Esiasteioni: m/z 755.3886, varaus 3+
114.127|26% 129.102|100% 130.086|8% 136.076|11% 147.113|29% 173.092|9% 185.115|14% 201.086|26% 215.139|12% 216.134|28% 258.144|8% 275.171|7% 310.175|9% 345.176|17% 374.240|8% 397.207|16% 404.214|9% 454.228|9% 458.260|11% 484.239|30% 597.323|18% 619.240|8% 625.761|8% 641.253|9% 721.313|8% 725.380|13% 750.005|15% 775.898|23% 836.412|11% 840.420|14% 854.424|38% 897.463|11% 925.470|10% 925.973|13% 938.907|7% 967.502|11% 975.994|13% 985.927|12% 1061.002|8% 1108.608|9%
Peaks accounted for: 147.113: y(1); 275.171: y(2); 374.240: y(3); 1108.608: y(11); 775.898: y(16)++; 840.420: y(17)++; 925.470: y(19)++; 975.994: y(20)++; 201.086: b(2); 129.102: y(1)-H2O; 130.086: y(1)-NH3; 258.144: y(2)-NH3; 397.207: b(4)-H2O; 454.228: b(5)-H2O; 173.092: a(2); 925.973: y(19)++ 13C
Candidates, best first:
* EAITGLEGEGAQGAHDLGALVQK (highly likely)
Modifications: none
Formula: C96H158N28O35
Theoretical neutral mass: 2263.1444 Da
Error: -0.2 ppm
Cleavages seen: 9 of 22
Order not shown by the fragments: E1-A2, G5-L6, G8-Q12, G13-L20

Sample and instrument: Experimental condition: material: biological traces on historical clothing; extract: SDS-PAGE single band, trypsin digest. Protein cleavage by trypsin. The measurements were made on Orbitrap Astral.